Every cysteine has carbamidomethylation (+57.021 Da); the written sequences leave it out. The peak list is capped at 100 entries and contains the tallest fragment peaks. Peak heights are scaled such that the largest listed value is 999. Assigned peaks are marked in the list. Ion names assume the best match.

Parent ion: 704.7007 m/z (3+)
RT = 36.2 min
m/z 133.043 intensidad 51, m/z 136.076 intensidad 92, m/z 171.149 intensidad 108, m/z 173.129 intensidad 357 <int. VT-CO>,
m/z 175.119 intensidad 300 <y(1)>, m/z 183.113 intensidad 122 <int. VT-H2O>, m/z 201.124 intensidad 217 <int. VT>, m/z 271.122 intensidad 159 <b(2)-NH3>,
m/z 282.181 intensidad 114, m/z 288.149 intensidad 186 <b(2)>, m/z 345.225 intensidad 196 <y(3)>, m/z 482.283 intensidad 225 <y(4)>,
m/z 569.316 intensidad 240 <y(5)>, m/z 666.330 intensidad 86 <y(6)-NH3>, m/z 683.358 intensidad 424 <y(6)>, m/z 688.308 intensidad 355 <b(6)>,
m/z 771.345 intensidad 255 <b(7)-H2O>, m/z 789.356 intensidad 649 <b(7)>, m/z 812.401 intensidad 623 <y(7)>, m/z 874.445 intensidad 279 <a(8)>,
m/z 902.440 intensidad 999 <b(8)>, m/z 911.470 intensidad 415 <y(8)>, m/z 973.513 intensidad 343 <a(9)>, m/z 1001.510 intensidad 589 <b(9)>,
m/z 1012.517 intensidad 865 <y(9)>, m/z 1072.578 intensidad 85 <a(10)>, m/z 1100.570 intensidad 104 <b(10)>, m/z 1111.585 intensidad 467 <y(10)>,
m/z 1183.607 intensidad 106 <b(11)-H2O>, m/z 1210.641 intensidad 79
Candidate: MRPSTDTLVVTVENSHGLR (high)
Chemical formula: C88H150N28O30S
Monoisotopic mass: 2111.0793 Da
Intensity explained: 95%

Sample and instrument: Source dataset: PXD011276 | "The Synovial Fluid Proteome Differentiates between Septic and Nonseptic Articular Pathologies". Material from Equus caballus was analysed. The peptides come from proteins digested with trypsin. Mass spectrometer used: Q Exactive.